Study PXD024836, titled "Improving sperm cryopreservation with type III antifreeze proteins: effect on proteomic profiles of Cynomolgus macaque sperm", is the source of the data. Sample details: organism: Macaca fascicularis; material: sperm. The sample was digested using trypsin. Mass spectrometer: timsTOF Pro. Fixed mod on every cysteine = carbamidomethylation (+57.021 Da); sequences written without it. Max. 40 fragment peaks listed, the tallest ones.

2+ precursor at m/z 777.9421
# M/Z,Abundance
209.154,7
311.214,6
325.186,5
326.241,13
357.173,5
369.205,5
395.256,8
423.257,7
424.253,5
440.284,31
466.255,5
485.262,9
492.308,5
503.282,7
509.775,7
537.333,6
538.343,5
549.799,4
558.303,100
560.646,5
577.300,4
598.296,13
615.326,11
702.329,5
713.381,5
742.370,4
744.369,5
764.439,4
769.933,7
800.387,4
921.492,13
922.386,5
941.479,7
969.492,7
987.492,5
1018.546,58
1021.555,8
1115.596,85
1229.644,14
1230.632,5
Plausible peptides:
- VILNPPGTFLEGVAK 90%
PTMs: none; Error: -7.8 ppm; Intensity explained: 73%; Bond coverage: 5 of 14; Residues whose order the peaks leave open: V1-L3, G7-L10, E11-K15
Labelled peaks:
325.186  int. LNP
326.241  b3
357.173  int. EGVA
423.257  b4-NH3
440.284  b4
485.262  y5-H2O
503.282  y5
509.775  y10^2
537.333  b5
549.799  y11-NH3^2
558.303  y11^2
615.326  y12^2
921.492  y9
1018.546  y10
1115.596  y11
1229.644  y12